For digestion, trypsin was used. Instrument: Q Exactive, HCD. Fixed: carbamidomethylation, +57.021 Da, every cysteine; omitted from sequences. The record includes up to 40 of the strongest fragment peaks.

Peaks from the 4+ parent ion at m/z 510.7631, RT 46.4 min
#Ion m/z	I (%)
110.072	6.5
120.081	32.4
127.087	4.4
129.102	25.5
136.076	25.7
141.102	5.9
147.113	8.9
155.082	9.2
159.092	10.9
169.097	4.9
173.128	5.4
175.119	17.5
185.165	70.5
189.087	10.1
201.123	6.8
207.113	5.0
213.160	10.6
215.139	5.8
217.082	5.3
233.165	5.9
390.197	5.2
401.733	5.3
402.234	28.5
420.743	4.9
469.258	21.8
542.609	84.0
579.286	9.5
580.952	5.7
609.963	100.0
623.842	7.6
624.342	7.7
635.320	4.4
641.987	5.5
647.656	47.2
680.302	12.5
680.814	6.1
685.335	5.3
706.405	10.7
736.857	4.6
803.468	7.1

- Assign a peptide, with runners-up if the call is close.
  VISDARENSQRVTDFFR
ID confidence: confident, 98%

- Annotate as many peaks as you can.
  120.08 F immonium
173.13 internal IS-CO
175.12 y1
185.17 a2
189.09 internal TD-CO
201.12 internal IS
213.16 b2
217.08 internal TD
469.26 y3
542.61 y13^3+
580.95 y14^3+
609.96 y15^3+
624.34 b6-H2O
635.32 y10^2+
647.66 y16^3+
685.34 y5

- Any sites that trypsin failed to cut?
  Missed sites: 2, after R6 and R11.

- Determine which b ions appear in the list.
  b2.

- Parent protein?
  Serum amyloid A protein (SAA1, P19707), residues 74 to 90; it is shared, with other genes numbering 2.